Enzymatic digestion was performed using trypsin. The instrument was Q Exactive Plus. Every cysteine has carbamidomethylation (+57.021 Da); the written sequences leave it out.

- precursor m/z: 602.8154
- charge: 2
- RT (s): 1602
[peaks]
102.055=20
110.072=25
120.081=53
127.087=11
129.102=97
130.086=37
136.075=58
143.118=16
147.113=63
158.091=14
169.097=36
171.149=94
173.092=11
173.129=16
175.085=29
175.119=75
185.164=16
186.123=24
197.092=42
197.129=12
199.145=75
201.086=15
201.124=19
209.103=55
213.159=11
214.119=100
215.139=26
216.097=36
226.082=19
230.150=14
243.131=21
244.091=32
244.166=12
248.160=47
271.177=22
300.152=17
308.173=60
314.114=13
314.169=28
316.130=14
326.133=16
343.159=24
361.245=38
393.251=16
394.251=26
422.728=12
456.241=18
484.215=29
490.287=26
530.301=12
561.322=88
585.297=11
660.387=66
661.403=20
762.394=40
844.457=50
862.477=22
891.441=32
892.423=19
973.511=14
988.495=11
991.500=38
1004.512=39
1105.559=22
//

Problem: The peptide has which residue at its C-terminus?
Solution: K = lysine.

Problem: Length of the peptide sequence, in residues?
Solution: 10 residues long.

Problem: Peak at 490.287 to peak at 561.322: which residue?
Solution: Spacing 71.035 -> alanine (A), residue mass 71.037.

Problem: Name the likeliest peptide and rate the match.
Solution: VNEW(+15.99)VAEITK (high, 90%)

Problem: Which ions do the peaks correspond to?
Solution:
mz,ion
214.119,b2
129.102,y1-H2O
561.322,y5
660.387,y6
147.113,y1
844.457,y7-H2O
248.160,y2
197.092,b2-NH3
991.500,y8
361.245,y3
130.086,y1-NH3
314.169,AEI internal
490.287,y4
343.159,b3
186.123,a2
1105.559,y9
862.477,y7
102.055,imm. E
326.133,b3-NH3
973.511,y8-H2O
230.150,y2-H2O
422.728,y7-H2O(2+)

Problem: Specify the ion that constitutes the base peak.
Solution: The peak at m/z 214.119 belongs to b2, i.e. the first 2 residues (VN), charge 1+.

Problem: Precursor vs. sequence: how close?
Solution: Against the calculated m/z of 602.8141, the error is +2.2 ppm.

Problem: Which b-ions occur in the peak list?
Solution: b2 and b3.